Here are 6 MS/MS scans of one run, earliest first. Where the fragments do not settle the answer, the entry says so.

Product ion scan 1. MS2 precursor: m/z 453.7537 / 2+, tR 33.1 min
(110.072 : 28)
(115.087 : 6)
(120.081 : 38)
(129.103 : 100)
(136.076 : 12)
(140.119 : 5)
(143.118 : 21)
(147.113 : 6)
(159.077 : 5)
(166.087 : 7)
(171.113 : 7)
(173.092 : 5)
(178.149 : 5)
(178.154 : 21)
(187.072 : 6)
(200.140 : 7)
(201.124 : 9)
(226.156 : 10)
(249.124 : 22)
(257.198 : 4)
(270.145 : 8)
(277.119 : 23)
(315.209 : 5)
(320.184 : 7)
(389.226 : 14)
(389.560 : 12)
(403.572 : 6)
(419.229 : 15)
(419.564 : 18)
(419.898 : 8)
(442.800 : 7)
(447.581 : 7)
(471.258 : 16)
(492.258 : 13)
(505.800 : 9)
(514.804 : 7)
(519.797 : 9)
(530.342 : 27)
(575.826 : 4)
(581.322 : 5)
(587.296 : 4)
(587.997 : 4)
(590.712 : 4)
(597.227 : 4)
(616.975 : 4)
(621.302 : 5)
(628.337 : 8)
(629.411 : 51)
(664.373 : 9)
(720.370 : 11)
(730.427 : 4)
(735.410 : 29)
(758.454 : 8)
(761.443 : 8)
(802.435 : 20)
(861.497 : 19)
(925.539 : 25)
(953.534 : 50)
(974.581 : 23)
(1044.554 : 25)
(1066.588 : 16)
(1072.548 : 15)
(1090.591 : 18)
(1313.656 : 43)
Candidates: not identified
Precursor neutral mass: 905.493 Da

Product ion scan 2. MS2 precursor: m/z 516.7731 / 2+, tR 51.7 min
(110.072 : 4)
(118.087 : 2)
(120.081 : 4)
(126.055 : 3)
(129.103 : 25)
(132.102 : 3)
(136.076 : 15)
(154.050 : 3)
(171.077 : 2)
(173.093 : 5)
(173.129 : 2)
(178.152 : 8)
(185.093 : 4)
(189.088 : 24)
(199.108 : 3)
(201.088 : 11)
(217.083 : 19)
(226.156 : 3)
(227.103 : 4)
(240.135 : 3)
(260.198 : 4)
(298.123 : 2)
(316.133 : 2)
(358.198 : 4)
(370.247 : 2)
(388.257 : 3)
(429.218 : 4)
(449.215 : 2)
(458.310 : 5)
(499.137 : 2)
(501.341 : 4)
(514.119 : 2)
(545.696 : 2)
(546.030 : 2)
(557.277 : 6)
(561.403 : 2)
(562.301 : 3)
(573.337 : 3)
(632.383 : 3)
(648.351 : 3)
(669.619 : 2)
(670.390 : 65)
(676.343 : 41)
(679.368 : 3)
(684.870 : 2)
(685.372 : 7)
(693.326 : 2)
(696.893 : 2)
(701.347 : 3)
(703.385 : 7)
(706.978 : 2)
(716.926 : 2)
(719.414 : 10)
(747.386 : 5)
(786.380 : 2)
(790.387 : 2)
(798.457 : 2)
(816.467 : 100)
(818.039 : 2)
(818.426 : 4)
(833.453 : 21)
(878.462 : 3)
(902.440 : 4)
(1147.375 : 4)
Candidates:
* SEPSMLQKI	99%
Precursor error: -0.5 ppm
From protein: Nuclear receptor subfamily 0 group B member 1 (NR0B1, P51843)
Species: Homo sapiens
Precursor neutral mass: 1031.532 Da
Peak identities:
132.102	y1+
189.088	a2+
217.083	b2+
260.198	y2+
298.123	int. PSM-H2O
316.133	int. PSM
370.247	y3-H2O+
388.257	y3+
429.218	int. PSML
501.341	y4+
557.277	int. PSMLQ
632.383	y5+
685.372	int. PSMLQK
719.414	y6+
798.457	y7-H2O+
816.467	y7+

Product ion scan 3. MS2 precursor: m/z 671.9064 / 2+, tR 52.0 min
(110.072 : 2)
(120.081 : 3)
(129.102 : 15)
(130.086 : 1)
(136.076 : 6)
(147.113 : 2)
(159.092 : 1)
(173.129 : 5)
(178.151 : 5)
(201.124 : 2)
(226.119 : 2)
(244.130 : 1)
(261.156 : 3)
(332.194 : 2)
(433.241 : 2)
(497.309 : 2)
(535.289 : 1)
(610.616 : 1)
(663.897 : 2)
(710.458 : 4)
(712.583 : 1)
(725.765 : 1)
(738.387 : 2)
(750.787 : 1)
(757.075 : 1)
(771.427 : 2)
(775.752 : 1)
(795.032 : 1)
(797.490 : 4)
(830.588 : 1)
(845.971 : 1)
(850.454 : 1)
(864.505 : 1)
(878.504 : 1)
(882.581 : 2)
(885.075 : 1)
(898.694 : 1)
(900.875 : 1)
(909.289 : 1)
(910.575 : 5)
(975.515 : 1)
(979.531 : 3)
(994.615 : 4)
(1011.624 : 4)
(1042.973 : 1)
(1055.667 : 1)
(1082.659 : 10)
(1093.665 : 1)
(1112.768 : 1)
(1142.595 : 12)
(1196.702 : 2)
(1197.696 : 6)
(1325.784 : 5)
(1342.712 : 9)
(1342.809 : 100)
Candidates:
* RVLELVSITANK	98%
Precursor error: +0.2 ppm
From protein: Serine hydroxymethyltransferase, mitochondrial (SHMT2, P34897)
Species: Homo sapiens
Precursor neutral mass: 1341.798 Da
Peak identities:
129.102	y1-H2O+
130.086	y1-NH3+
147.113	y1+
244.130	y2-NH3+
261.156	y2+
332.194	y3+
433.241	y4+
497.309	b9-H2O++
710.458	b6+
797.490	b7+
882.581	a8+
910.575	b8+
1011.624	b9+
1082.659	b10+
1196.702	b11+
1342.809	precursor+

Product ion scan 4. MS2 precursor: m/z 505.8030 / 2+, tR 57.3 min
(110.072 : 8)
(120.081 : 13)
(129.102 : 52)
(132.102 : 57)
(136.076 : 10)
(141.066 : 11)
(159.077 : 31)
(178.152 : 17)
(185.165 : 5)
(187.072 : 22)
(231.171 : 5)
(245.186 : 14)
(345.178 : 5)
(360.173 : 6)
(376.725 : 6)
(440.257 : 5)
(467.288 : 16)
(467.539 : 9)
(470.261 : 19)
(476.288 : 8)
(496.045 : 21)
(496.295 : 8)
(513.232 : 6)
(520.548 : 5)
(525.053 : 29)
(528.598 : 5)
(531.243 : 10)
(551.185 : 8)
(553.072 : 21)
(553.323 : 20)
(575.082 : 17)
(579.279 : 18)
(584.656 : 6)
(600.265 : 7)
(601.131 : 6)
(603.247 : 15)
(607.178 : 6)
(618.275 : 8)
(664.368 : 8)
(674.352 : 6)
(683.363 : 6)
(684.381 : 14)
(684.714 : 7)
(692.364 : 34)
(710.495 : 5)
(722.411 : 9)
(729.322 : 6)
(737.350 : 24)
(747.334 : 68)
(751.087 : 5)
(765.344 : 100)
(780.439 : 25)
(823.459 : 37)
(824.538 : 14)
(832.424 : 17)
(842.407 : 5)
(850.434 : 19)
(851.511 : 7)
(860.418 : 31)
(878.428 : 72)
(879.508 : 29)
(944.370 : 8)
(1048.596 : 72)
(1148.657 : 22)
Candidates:
* GENLRPIVI	65%
Precursor neutral mass: 1009.591 Da
Peak identities:
132.102	y1+
159.077	a2+
187.072	b2+
231.171	y2+
440.257	b8++
710.495	y6+
780.439	b7+
824.538	y7+
851.511	a8+
879.508	b8+

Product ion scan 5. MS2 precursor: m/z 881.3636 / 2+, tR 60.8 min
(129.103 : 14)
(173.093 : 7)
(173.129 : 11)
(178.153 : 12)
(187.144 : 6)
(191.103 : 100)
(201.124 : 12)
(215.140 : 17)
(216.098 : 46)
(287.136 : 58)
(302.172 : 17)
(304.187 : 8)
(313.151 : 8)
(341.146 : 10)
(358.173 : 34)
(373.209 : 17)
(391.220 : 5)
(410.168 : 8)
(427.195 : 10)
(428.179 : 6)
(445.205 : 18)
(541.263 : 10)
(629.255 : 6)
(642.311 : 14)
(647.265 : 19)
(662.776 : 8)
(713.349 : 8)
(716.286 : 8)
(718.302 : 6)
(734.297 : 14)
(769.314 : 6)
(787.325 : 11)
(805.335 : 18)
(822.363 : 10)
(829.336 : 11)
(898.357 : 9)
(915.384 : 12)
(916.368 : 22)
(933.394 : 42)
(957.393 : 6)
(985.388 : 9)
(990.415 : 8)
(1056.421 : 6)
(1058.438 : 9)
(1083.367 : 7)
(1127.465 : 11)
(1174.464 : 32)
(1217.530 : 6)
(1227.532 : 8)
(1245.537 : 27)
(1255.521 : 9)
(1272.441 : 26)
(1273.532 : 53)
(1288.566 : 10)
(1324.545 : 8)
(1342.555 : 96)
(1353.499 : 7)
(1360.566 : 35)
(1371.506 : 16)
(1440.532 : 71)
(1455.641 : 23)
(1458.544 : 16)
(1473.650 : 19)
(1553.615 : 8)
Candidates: no confident match
Precursor neutral mass: 1760.713 Da

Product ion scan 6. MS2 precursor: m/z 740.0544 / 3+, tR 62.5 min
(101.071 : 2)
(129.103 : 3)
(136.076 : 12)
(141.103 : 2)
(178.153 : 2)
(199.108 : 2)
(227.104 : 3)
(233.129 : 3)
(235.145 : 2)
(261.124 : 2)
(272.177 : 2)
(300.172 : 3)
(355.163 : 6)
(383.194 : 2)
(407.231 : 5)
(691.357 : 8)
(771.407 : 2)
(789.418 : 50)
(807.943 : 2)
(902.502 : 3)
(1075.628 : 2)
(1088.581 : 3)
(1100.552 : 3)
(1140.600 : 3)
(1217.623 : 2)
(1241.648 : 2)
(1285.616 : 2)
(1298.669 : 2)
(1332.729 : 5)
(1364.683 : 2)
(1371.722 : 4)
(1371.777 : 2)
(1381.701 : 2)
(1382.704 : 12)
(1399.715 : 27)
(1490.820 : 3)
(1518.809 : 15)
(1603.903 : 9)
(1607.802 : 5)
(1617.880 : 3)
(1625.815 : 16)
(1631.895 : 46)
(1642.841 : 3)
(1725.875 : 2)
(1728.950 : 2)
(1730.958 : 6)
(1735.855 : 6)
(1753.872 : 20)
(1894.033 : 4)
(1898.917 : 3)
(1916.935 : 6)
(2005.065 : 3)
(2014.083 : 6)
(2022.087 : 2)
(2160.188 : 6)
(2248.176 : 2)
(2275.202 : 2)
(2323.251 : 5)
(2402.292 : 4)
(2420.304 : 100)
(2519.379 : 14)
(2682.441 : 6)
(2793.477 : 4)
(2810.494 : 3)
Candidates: unidentified
Precursor neutral mass: 2217.141 Da

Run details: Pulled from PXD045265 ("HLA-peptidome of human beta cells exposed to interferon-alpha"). Origin (species): Homo sapiens. Conditions of this sample: strain: ECN90 beta-cell line; material: pancreatic beta cells; treatment: interferon-alpha; fraction: even HPLC fractions pool. Which protease was used? None; the peptides were measured undigested. Acquisition instrument: Q Exactive HF.